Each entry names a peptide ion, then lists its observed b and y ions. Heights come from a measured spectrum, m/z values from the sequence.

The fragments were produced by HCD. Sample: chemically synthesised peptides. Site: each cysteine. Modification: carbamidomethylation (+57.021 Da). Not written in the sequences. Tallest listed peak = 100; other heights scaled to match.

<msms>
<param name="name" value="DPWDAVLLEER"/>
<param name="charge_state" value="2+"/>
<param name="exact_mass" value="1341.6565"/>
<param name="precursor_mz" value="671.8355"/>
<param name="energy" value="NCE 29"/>
<mass_to_charge>1227.637 1168.552 1130.584 1039.510 944.505 910.467 829.478 797.383 758.441 684.299 659.372 614.322 585.230 565.796 546.288 514.193 433.204 399.166 304.162 213.087 175.119</mass_to_charge>
<int>1 1 43 1 100 3 73 10 61 26 92 29 40 5 44 37 25 38 20 39 9</int>
<assignment>"y10" "b10" "y9" "b9" "y8" "b8" "y7" "b7" "y6" "b6" "y5" "y10^2" "b5" "y9^2" "y4" "b4" "y3" "b3" "y2" "b2" "y1"</assignment>
</msms>

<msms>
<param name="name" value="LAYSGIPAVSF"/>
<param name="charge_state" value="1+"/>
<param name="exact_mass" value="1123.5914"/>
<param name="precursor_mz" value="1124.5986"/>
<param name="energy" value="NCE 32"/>
<mass_to_charge>872.488 773.419 702.382 633.361 605.329 520.277 492.245 435.224 423.224 352.187 348.192 253.118 185.128 166.086</mass_to_charge>
<int>2 3 2 3 14 100 35 3 3 13 4 12 3 3</int>
<assignment>"b9" "b8" "b7" "y6" "b6" "y5" "b5" "b4" "y4" "y3" "b3" "y2" "b2" "y1"</assignment>
</msms>

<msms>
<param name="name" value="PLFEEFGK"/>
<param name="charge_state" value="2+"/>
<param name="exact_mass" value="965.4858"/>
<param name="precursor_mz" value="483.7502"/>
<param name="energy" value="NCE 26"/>
<mass_to_charge>869.440 820.388 763.366 756.356 616.298 609.288 487.255 480.245 435.224 378.682 358.213 351.203 211.144 204.134 147.113</mass_to_charge>
<int>42 1 1 100 3 12 3 7 1 1 4 10 31 6 3</int>
<assignment>"y7" "b7" "b6" "y6" "b5" "y5" "b4" "y4" "y7^2" "y6^2" "b3" "y3" "b2" "y2" "y1"</assignment>
</msms>